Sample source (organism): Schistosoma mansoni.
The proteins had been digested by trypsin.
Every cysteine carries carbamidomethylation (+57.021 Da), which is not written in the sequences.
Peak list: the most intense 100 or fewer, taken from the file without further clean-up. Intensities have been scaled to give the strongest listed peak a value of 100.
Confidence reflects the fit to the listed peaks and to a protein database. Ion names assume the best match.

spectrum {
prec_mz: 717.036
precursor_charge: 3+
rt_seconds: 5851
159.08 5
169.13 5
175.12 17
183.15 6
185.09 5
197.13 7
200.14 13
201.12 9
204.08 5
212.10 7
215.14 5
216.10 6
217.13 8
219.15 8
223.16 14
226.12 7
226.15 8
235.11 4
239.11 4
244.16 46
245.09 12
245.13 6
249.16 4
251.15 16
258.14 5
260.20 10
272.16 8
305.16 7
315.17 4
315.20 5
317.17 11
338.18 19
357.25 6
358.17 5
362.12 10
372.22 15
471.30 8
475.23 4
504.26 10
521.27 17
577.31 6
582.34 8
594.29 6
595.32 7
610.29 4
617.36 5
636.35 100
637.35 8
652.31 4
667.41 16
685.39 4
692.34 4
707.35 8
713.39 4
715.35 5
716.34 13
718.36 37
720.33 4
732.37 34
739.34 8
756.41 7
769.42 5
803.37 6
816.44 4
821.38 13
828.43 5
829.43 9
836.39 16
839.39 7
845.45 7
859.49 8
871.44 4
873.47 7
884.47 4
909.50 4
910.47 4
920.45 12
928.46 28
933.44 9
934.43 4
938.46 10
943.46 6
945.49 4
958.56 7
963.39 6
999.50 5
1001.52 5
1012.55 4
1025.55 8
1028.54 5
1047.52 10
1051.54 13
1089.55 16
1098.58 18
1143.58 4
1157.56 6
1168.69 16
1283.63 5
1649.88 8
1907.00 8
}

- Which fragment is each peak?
  315.20 = y3, 372.22 = y4, 471.30 = y5, 667.41 = y7, 884.47 = y9, 999.50 = y10, 594.29 = b5, 839.39 = b8, 938.46 = b9, 1051.54 = b10, 200.14 = y2-H2O, 720.33 = b7-H2O, 821.38 = b8-H2O, 920.45 = b9-H2O, 201.12 = a2

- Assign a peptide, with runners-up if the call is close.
  VEDHLGSTVIVDGCPVVGPAK (confident, 98%)
Likely interfering peptide: FPSAVTHNEPLVNKIDEIK, charge 3, m/z 717.72; its peaks: 245.13 = b2, 260.20 = y2, 617.36 = y5, 859.49 = y7, 958.56 = y8, 1168.69 = y10, 1649.88 = y14